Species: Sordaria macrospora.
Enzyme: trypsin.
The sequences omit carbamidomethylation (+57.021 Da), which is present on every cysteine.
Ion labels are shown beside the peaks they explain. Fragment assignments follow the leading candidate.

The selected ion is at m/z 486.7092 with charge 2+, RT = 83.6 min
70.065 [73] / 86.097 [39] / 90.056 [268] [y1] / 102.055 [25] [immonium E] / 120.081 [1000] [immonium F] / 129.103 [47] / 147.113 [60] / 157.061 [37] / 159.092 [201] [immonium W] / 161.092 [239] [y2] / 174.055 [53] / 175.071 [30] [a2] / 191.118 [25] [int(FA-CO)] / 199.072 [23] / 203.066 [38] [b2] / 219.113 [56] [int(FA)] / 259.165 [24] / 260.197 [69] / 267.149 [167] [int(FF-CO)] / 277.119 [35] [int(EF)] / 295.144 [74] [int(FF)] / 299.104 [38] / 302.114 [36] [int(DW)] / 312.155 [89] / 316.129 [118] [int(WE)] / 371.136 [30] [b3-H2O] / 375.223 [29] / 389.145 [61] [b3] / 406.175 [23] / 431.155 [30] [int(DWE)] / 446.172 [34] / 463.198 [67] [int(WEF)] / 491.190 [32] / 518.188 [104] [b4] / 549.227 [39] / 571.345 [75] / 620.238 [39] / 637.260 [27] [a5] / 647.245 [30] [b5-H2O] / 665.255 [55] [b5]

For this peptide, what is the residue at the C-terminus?
Alanine, written A.

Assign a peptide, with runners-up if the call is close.
SDWEFFAA (99%)